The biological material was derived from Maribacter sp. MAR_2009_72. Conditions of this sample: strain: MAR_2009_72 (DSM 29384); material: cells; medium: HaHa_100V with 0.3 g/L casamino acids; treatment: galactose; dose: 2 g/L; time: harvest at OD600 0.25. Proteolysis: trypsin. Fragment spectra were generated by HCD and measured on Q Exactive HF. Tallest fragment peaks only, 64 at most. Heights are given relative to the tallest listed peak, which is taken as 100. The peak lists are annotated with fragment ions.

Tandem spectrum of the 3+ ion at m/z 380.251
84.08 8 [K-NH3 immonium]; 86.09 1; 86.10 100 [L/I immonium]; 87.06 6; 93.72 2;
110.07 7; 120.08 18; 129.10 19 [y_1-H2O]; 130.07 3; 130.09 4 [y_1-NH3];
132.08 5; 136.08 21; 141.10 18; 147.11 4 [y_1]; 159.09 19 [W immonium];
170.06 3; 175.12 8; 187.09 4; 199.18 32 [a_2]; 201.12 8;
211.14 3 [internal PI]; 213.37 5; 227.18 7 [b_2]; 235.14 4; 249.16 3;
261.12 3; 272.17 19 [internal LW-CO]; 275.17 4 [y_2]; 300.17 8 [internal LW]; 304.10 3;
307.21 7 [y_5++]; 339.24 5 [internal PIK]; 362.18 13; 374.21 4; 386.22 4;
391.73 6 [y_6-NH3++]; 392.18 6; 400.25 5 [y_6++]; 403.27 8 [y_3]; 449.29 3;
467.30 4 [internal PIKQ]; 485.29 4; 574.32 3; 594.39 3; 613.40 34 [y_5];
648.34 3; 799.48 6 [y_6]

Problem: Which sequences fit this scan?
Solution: LLLWPIKQK
ID confidence: near certain